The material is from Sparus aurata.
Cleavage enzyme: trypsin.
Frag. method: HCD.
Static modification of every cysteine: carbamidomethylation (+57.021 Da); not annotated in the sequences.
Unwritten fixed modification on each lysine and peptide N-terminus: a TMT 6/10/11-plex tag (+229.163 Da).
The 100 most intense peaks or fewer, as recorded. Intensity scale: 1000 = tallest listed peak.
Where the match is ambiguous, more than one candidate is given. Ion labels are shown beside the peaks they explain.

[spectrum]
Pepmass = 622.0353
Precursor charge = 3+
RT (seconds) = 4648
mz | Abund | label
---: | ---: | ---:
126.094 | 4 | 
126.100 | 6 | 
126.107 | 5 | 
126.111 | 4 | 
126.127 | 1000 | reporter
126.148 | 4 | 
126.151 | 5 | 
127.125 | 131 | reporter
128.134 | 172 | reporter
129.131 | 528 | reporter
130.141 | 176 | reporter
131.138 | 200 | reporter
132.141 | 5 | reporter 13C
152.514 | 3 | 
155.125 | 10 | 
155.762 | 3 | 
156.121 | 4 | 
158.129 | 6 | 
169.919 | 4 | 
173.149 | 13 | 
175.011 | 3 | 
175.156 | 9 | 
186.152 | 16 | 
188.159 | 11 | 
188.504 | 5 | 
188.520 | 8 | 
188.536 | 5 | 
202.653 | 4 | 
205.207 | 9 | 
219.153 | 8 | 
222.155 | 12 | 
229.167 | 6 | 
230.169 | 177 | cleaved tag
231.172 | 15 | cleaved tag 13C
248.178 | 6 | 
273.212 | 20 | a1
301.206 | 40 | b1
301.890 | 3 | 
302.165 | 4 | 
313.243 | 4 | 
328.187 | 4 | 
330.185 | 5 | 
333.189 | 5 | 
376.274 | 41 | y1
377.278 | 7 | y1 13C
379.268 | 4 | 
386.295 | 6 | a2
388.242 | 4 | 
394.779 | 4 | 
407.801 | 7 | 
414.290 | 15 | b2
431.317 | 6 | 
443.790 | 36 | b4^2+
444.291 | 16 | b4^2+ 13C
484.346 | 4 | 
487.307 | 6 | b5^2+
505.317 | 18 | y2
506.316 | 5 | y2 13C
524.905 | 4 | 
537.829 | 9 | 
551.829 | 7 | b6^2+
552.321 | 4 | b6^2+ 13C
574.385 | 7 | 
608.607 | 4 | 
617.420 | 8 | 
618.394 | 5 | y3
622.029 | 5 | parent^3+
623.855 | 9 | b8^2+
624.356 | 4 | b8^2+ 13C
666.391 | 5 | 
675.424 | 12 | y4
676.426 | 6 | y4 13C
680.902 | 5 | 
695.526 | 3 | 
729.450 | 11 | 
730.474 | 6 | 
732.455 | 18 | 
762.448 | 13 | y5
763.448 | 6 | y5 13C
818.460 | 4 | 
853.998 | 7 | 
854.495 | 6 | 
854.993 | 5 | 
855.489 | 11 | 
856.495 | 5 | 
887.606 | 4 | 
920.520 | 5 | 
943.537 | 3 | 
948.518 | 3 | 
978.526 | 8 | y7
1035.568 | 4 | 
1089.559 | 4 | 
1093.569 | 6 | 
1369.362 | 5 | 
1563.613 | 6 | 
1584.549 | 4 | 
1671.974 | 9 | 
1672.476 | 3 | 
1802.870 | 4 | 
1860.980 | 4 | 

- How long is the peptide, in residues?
  The peptide has 11 residues.

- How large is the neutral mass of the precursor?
  With 1.00728 as the proton mass, (m/z − 1.00728) × 3 = 1863.084 Da.

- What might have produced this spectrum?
  ALKDSESGLEK
Match confidence: 99%